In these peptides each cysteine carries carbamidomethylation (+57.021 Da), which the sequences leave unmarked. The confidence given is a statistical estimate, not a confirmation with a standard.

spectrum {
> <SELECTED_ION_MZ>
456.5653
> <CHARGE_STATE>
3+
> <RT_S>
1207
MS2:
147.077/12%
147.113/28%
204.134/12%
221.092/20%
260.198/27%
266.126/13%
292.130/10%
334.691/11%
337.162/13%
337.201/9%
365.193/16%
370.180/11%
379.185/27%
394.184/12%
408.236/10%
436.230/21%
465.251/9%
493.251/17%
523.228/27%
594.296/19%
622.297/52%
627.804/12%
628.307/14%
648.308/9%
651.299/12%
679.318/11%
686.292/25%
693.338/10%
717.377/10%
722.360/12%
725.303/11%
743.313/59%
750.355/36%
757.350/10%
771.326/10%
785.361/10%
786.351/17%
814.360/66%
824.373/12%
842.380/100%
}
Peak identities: 147.113 y(1); 260.198 y(2); 717.377 y(6); 627.804 y(11)++; 628.307 y(11)++ isotope
Plausible peptides:
  LPSSHELNDDIK (prob. 90%)
Mods: none
Calculated monoisotopic mass: 1366.6729 Da
Matched intensity: 11%
Observed mass: 1366.674 Da
Residues whose order the peaks leave open: P2-E6, L7-D10

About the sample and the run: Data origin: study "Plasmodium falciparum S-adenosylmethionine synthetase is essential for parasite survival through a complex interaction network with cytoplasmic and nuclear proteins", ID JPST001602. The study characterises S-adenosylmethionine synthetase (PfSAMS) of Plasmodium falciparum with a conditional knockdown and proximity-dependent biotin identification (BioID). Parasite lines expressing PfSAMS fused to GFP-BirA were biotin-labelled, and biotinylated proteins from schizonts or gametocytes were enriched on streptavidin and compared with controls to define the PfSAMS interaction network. Proteins were digested with trypsin. Fragmentation was carried out by HCD.